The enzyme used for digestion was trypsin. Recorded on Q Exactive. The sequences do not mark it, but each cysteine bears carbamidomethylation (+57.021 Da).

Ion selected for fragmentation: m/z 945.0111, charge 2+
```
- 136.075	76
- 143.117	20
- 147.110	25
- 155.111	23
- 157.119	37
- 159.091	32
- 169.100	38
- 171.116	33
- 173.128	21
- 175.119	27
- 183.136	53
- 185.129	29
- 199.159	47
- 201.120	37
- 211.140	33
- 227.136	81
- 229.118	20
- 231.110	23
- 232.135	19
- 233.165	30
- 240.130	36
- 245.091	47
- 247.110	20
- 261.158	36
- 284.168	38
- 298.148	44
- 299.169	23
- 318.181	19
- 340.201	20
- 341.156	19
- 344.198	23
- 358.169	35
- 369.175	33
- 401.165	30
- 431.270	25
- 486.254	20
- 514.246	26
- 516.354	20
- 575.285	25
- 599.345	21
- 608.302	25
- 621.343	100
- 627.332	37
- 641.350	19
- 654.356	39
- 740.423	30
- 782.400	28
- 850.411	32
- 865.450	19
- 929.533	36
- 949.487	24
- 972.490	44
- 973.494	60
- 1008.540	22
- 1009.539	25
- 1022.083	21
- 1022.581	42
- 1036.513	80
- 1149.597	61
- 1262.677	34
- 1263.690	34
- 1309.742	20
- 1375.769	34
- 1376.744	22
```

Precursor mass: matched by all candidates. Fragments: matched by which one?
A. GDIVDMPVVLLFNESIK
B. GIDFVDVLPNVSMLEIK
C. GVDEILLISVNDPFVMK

Pick C, GVDEILLISVNDPFVMK. Count of matched b and y ions: 1 for A, 2 for B and 12 for C.

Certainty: confident, 99%
Ion assignments:
147.11: y1
344.20: internal PFV
401.17: b4
486.25: a5
514.25: b5
621.34: y5
627.33: b6
740.42: b7
850.41: y7
949.49: y8
1036.51: y9
1149.60: y10
1262.68: y11
1263.69: y11 13C
1375.77: y12